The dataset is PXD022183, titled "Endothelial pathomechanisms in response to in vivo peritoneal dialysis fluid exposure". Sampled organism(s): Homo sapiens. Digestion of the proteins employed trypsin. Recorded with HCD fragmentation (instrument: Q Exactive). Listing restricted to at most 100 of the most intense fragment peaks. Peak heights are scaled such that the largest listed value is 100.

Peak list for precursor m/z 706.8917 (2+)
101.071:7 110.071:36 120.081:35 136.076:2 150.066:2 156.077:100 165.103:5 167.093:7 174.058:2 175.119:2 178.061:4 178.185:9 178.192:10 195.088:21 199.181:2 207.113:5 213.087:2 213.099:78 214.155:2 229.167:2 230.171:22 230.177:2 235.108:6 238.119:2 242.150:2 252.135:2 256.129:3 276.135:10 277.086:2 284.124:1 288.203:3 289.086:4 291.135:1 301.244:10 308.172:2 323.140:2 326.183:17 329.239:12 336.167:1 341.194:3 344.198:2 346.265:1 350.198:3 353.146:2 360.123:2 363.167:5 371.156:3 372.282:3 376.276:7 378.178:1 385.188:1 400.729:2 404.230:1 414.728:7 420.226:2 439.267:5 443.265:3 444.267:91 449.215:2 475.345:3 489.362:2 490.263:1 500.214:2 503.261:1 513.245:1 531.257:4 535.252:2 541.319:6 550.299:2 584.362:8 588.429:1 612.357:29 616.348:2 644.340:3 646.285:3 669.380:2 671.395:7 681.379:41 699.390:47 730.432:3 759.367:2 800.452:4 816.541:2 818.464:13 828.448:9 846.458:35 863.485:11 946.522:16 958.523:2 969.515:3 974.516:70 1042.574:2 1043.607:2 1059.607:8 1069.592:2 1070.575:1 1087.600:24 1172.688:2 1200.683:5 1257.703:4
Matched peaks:
ion	m/z
y1	156.08
y2	213.10
y3	326.18
y4	439.27
y9	969.52
b1	329.24
b2	444.27
b3	541.32
b4	612.36
b5	699.39
b6	846.46
b7	974.52
b8	1087.60
b9	1200.68
b10	1257.70
y2-H2O	195.09
y3-H2O	308.17
y5-NH3	550.30
b5-H2O	681.38
b6-H2O	828.45
b8-H2O	1069.59
b8-NH3	1070.58
a1	301.24
a4	584.36
a5	671.40
a6	818.46
a7	946.52
a8	1059.61
a9	1172.69
int SF-CO	207.11
int DP	213.09
int QL-CO	214.16
int SF	235.11
int PAS-H2O	238.12
int QL	242.15
int PAS	256.13
int FQ	276.14
int DPA	284.12
int SFQ	363.17
int DPAS	371.16
int PASFQ	531.26
int PASFQL	644.34
imm(Q)	101.07
imm(H)	110.07
imm(F)	120.08
cleaved tag	230.17
Candidate: [TMT6plex]-VDPASFQLLGH (0.99)
Formula: C62[13C]4H102N15[15N]O18 | Matched intensity: 84% | Cleavages seen: 10 of 10 | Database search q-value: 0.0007 | Source protein: Hemoglobin subunit theta-1 (HBQ1, P09105) | Observed mass: 1411.769 Da